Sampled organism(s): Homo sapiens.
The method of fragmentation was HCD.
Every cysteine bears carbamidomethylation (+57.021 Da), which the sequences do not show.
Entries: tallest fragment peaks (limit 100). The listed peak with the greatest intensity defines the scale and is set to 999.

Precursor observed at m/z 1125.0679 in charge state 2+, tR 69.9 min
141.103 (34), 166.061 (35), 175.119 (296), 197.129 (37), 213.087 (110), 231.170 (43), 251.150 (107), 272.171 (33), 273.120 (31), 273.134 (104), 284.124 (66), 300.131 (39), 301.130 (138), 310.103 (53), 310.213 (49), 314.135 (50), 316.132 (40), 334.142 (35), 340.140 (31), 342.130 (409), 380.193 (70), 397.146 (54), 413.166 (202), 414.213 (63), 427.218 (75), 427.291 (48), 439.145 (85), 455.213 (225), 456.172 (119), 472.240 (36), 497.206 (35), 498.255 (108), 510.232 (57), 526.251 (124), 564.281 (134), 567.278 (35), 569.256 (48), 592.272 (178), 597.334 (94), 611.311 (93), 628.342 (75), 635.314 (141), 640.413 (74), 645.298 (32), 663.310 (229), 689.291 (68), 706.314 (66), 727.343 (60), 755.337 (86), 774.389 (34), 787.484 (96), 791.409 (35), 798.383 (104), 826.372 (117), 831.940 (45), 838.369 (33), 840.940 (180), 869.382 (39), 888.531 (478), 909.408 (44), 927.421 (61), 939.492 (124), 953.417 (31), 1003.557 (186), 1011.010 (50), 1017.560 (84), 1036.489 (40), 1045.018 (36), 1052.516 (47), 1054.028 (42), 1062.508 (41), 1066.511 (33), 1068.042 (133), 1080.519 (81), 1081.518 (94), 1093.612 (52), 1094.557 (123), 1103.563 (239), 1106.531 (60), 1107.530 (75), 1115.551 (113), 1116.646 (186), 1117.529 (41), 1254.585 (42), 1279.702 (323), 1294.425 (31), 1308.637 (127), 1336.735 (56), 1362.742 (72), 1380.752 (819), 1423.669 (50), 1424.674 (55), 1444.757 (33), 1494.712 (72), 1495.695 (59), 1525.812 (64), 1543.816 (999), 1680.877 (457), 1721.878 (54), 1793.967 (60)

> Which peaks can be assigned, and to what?
mz,ion
231.170,y2
427.291,y4
640.413,y6
787.484,y7
888.531,y8
1003.557,y9
1116.646,y10
1279.702,y11
1380.752,y12
1543.816,y13
1680.877,y14
840.940,y14++
1793.967,y15
1068.042,y18++
456.172,b4
569.256,b5
706.314,b6
869.382,b7
1362.742,y12-H2O
1525.812,y13-H2O
831.940,y14-H2O++
1011.010,y17-NH3++
197.129,internal-PV
213.087,internal-PD
251.150,internal-LH
273.134,internal-HY-CO
301.130,internal-HY
310.213,internal-PVI
342.130,internal-PDE
380.193,internal-ELH
414.213,internal-LHY
455.213,internal-PDEL
592.272,internal-PDELH
755.337,internal-PDELHY

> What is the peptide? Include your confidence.
* (carb)-APDELHYTYLDTFGRPVIV (99%)

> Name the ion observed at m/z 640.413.
You are looking at y6 at m/z 640.413, which corresponds to the last 6 residues (GRPVIV), charge 1+.

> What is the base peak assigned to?
The ion y13 accounts for m/z 1543.816: the last 13 residues (YTYLDTFGRPVIV), charge 1+.

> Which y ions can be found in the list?
y2, y4, y6, y7, y8, y9, y10, y11, y12, y13, y14, y15 and y18.

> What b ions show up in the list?
b4, b5, b6 and b7.